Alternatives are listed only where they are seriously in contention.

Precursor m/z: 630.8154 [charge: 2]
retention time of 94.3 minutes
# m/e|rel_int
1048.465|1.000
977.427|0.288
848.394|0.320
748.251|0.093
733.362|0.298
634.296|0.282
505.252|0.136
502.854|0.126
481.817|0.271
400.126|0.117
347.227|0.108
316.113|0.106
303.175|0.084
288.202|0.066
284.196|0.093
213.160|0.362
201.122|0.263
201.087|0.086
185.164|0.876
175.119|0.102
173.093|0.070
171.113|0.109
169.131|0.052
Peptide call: IVAEDVEMAAGR (0.99)
Modifications: none
Molecular formula: C52H89N15O19S
Calculated mass: 1259.6180 Da
Matched intensity: 79%
Measured neutral mass: 1259.616 Da
Peak identities: 1048.47: y10+, 185.16: a2+, 213.16: b2+, 848.39: y8+, 733.36: y7+, 977.43: y9+, 634.30: y6+, 505.25: y5+, 171.11: VA internal, 316.11: AED internal, 175.12: y1+, 284.20: b3+, 201.09: AE internal, 303.18: y3+, 173.09: AE-CO internal

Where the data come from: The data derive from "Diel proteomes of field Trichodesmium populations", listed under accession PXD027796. Sample conditions: organism: Trichodesmium; material: colonies of mixed morphology; setting: open ocean surface, subtropical Atlantic; extract: SDS protein extract, tryptic digest. The proteins were cleaved with trypsin. Tandem mass spectra were obtained on Q Exactive HF.